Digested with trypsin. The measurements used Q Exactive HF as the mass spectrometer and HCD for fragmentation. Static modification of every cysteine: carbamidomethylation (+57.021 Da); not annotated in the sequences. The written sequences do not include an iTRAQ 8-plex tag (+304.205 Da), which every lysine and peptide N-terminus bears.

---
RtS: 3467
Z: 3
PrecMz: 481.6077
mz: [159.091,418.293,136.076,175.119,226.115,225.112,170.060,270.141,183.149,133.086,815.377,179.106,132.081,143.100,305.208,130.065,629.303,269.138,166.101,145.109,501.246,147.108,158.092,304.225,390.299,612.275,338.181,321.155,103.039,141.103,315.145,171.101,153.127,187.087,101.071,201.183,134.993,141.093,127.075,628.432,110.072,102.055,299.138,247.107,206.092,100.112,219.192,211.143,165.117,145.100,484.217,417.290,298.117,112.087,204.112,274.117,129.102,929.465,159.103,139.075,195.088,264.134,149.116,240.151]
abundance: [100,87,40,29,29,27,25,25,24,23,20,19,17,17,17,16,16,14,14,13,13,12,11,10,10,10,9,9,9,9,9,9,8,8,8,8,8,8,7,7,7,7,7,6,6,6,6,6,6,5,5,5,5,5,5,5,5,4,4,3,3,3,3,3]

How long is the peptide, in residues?
The peptide is 8 residues long.

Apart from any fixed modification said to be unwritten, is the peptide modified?
None.

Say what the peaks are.
m/z 101.07: imm Q
m/z 112.09: imm R-17
m/z 136.08: imm Y
m/z 158.09: y1-17
m/z 159.09: imm W
m/z 175.12: y1
m/z 183.15: int PL-28
m/z 211.14: int PL
m/z 315.15: int WQ
m/z 321.16: y2-17
m/z 338.18: y2
m/z 390.30: a1
m/z 418.29: b1
m/z 484.22: y3-17
m/z 501.25: y3
m/z 612.28: y4-17
m/z 628.43: b3
m/z 629.30: y4
m/z 815.38: y5

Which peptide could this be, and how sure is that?
LPLWQYYR
Assignment confidence: 99%
Other contenders: none found

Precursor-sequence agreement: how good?
Theoretical m/z = 481.6081, thus error = -0.8 ppm.

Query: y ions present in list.
y1, y2, y3, y4 and y5.

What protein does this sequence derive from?
Cytosol aminopeptidase (S-Lap7, Q500X4), residues 437 to 444.